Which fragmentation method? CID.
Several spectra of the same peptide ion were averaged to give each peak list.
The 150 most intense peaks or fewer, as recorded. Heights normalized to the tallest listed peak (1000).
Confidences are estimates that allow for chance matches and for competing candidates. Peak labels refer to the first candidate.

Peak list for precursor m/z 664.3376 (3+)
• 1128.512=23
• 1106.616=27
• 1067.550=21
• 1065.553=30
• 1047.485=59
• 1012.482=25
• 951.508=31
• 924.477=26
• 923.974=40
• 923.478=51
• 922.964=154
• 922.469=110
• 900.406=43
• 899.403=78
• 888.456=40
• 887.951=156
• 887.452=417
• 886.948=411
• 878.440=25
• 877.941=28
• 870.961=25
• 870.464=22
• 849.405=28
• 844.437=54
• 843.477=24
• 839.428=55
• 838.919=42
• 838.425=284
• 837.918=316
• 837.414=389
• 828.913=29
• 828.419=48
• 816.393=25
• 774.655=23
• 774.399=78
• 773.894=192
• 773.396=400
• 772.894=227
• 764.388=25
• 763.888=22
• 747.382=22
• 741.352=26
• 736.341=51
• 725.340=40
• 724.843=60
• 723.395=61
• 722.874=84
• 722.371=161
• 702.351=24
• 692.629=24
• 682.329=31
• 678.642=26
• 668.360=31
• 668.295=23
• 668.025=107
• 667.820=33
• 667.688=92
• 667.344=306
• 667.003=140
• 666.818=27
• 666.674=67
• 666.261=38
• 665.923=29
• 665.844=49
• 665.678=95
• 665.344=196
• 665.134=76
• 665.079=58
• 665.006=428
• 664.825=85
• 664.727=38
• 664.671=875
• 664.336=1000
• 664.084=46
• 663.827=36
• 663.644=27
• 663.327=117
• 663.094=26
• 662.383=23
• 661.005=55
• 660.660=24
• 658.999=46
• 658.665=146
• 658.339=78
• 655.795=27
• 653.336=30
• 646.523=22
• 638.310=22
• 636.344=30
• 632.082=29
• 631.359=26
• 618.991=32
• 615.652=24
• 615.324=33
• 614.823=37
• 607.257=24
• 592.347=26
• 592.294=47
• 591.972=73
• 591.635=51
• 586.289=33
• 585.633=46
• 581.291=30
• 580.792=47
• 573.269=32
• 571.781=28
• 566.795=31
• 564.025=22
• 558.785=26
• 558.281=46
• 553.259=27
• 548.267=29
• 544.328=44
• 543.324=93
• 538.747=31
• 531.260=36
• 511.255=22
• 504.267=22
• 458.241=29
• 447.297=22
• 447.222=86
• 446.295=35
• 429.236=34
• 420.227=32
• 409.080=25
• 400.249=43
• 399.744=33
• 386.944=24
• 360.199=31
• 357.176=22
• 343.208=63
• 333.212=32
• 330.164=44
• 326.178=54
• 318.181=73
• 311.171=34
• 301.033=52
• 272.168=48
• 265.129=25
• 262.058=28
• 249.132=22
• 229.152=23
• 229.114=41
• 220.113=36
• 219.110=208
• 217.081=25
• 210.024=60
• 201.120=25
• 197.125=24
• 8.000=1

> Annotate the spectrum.
664.336 is precursor^3; 664.671 is precursor^3 iso1; 665.006 is precursor^3 iso2; 887.452 is y15^2 iso1; 886.948 is y15^2; 773.396 is y13^2 iso1; 837.414 is y14^2; 837.918 is y14^2 iso1; 838.425 is y14^2 iso2; 772.894 is y13^2; 219.110 is b2; 665.344 is precursor^3 iso3; 773.894 is y13^2 iso2; 722.371 is y12^2; 887.951 is y15^2 iso2; 922.964 is y16^2 iso1; 658.665 is precursor-NH3^3; 922.469 is y16^2; 543.324 is y5; 447.222 is b4; 722.874 is y12^2 iso1; 774.399 is y13^2 iso3; 591.972 is y15^3 iso1; 318.181 is b3; 343.208 is y3; 724.843 is b12^2; 326.178 is y3-NH3; 844.437 is y7; 591.635 is y15^3; 923.478 is y16^2 iso2; 828.419 is y14-H2O^2; 272.168 is y5^2; 558.281 is y9^2; 658.999 is precursor-NH3^3 iso1; 330.164 is internal VET; 544.328 is y5 iso1; 838.919 is y14^2 iso3; 229.114 is internal VE; 888.456 is y15^2 iso3; 923.974 is y16^2 iso3; 725.340 is b12^2 iso1; 614.823 is y10^2; 220.113 is b2 iso1; 615.324 is y10^2 iso1; 828.913 is y14-H2O^2 iso1; 548.267 is b5; 877.941 is y15-H2O^2; 558.785 is y9^2 iso1; 816.393 is b14-NH3^2; 878.440 is y15-H2O^2 iso1; 201.120 is internal TV; 764.388 is y13-NH3^2; 217.081 is internal DT; 197.125 is internal VP; 763.888 is y13-H2O^2

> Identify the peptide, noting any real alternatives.
FAVETNTLRDWDTVPAR
Certainty: 99%
Runners-up: n/a